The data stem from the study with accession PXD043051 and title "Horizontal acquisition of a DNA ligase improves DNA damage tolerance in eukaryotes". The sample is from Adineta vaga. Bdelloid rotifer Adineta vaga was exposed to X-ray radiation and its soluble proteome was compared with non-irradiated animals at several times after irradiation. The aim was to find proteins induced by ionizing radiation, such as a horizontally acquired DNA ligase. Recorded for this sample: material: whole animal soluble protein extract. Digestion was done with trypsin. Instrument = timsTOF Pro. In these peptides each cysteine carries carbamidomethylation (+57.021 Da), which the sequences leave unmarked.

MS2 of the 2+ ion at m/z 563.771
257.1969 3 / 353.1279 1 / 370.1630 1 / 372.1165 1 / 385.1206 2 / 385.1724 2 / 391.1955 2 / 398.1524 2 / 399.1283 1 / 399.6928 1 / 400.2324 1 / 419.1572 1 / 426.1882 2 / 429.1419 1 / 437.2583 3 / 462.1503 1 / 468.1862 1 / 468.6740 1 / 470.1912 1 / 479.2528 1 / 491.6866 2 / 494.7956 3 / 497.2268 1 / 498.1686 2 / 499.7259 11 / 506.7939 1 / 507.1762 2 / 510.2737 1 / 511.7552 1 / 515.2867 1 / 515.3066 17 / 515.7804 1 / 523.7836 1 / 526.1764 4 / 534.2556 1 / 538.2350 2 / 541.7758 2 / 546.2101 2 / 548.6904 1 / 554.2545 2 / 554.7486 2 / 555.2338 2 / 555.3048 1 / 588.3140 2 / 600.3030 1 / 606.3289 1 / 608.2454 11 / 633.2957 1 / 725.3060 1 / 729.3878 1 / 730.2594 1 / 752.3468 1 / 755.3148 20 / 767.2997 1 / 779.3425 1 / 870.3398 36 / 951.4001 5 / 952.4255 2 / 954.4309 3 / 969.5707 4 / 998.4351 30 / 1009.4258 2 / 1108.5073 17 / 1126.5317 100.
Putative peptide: KKDFSCADR
Est. probability: 99%
Modifications: only the fixed ones; Theoretical neutral mass: 1125.5237 Da; Share of listed intensity explained: 64%; Backbone bonds with an ion: 6 of 8; Measured neutral mass: 1125.527 Da; Order not fixed by the main ion series: C6-D8
Marked peaks:
precursor 1126.53
y7 870.34
y8 998.44
y6 755.31
y8^2+ 499.73
y5 608.25
b2 257.20
b8 952.43
int KDF 391.20
b5-18 588.31
b5 606.33